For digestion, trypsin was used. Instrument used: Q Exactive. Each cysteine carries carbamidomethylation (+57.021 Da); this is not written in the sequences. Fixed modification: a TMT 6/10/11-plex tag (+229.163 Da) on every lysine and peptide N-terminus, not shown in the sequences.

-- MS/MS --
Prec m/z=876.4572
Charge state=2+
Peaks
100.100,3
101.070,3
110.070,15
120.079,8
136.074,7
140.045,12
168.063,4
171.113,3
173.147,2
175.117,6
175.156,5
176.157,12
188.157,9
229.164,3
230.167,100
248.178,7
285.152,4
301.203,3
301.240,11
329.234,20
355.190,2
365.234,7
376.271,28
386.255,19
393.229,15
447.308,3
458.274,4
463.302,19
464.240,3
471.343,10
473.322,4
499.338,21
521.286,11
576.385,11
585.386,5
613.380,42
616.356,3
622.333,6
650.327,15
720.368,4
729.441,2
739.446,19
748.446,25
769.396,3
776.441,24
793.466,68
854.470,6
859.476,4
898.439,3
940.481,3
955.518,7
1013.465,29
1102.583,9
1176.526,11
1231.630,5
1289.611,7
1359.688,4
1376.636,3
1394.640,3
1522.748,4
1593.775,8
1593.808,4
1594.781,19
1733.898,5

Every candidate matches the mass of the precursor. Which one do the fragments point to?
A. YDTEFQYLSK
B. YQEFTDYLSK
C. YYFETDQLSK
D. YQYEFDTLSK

Final answer: B, YQEFTDYLSK.

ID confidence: confident, 99%
Interpreted peaks: 101.070 [immonium Q]; 120.079 [immonium F]; 136.074 [immonium Y]; 230.167 [whole tag]; 365.234 [a1]; 376.271 [y1]; 393.229 [b1]; 463.302 [y2]; 521.286 [b2]; 576.385 [y3]; 622.333 [a3]; 650.327 [b3]; 739.446 [y4]; 854.470 [y5]; 898.439 [b5]; 955.518 [y6]; 1013.465 [b6]; 1102.583 [y7]; 1176.526 [b7]; 1231.630 [y8]; 1289.611 [b8]; 1359.688 [y9]; 1376.636 [b9]